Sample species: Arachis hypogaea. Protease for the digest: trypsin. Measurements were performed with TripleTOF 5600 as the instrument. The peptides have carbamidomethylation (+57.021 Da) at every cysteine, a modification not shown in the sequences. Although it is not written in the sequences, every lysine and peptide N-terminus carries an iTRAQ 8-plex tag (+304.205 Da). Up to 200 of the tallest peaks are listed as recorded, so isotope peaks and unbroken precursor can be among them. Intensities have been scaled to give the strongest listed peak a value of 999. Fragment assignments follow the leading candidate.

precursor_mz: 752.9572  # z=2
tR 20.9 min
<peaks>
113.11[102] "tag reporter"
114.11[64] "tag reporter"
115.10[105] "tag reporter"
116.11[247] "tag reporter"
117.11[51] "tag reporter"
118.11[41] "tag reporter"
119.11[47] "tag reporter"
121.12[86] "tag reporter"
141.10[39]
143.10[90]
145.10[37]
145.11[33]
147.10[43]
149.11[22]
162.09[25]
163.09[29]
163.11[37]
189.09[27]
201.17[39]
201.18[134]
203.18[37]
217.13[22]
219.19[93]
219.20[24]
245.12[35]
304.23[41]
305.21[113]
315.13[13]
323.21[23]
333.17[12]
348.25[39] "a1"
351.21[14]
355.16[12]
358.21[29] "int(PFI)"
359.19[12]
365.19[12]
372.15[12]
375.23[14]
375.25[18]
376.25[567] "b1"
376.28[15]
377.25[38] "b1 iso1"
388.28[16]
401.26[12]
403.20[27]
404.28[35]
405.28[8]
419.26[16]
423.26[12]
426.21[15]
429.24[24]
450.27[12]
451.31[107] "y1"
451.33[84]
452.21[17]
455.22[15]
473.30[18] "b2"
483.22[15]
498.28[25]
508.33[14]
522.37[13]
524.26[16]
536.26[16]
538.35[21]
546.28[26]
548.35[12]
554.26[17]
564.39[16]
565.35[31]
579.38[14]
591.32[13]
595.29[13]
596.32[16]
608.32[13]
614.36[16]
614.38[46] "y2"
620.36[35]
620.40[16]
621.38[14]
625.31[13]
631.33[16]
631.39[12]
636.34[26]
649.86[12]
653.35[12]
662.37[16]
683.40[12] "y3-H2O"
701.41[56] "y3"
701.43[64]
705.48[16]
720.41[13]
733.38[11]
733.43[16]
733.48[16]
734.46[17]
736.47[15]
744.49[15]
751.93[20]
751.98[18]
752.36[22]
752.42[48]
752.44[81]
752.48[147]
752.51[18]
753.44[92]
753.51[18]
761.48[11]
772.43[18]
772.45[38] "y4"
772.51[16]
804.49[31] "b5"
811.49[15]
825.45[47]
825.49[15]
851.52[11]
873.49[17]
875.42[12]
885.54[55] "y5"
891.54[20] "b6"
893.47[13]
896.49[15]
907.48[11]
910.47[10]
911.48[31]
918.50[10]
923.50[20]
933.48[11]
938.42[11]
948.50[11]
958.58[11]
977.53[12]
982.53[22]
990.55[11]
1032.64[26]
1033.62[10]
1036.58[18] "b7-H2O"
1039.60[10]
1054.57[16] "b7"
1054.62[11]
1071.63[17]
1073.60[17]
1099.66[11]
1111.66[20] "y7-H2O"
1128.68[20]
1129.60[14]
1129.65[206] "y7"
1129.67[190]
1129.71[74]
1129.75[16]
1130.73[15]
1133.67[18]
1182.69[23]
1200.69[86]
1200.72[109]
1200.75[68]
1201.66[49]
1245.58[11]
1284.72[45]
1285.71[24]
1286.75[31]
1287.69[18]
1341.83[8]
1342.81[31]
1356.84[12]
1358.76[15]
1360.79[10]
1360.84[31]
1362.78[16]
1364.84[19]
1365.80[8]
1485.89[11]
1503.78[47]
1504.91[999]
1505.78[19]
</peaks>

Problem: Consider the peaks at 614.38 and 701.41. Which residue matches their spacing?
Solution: They sit 87.03 apart, and that matches serine (S) (residue mass 87.03).

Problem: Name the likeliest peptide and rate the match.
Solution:
1. APFIASYK	99%